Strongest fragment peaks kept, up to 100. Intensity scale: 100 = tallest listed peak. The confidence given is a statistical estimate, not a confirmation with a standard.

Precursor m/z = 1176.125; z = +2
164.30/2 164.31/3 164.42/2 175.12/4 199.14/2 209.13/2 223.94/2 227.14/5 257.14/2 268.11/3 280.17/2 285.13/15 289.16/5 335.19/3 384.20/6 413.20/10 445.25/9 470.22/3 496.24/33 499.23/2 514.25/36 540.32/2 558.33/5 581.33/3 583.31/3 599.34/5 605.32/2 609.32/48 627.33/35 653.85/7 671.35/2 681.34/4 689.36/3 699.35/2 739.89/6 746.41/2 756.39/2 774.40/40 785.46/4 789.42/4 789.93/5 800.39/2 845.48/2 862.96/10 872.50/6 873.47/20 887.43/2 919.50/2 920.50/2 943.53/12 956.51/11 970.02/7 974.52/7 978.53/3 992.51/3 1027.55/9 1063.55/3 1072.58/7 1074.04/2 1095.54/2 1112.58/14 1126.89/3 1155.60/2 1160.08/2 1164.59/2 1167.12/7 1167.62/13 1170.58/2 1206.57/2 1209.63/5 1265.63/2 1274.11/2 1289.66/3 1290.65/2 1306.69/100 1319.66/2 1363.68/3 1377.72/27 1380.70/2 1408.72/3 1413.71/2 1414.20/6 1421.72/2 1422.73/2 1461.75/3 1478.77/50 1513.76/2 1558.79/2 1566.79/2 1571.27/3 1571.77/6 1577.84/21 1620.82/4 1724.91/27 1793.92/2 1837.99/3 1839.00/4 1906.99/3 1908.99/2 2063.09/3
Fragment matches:
175.12  y1
199.14  a2
209.13  b2-H2O
227.14  b2
280.17  b3-H2O
289.16  y2
413.20  b4
445.25  y4
496.24  b5-H2O
514.25  b5
558.33  y5
599.34  a6
605.32  y12++
609.32  b6-H2O
627.33  b6
653.85  y13++
689.36  y14++
739.89  y15++
746.41  a7
756.39  b7-H2O
774.40  b7
785.46  y8
789.42  y16++
789.93  y16++ 13C
845.48  a8
862.96  y17++
872.50  y9
873.47  b8
919.50  y18++
943.53  y10
956.51  b9-H2O
970.02  y19++
974.52  b9
1027.55  y20++
1072.58  y11
1167.12  parent-H2O++
1167.62  parent-H2O++ 13C
1209.63  y12
1289.66  y13-NH3
1306.69  y13
1377.72  y14
1408.72  b13
1461.75  b14-H2O
1478.77  y15
1566.79  b15
1577.84  y16
1724.91  y17
1793.92  b18
1837.99  y18
1839.00  y18 13C
1906.99  b19
2063.09  b21
Matches: {"[Delta:H(2)C(2)]-ISADTIFVTAPHEASGGIIGVNR": 0.90}
Mods: an acetaldehyde adduct on the N-terminus
Theoretical neutral mass: 2350.2281 Da
Protein match: Clathrin heavy chain (Chc, P29742)
Location: 298-320
Protein's organism: Drosophila melanogaster
Observed mass: 2350.235 Da
Order not fixed by the main ion series: I1-S2, G16-I18, G20-V21

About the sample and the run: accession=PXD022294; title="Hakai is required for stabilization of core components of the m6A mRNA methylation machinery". The biological source of the sample is Drosophila melanogaster. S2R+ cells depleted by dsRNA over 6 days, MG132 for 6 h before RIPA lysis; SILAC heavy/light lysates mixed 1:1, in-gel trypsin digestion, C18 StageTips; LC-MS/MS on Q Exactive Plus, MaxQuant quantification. The enzyme used for digestion was trypsin. Spectra from Q Exactive Plus, fragmentation method HCD.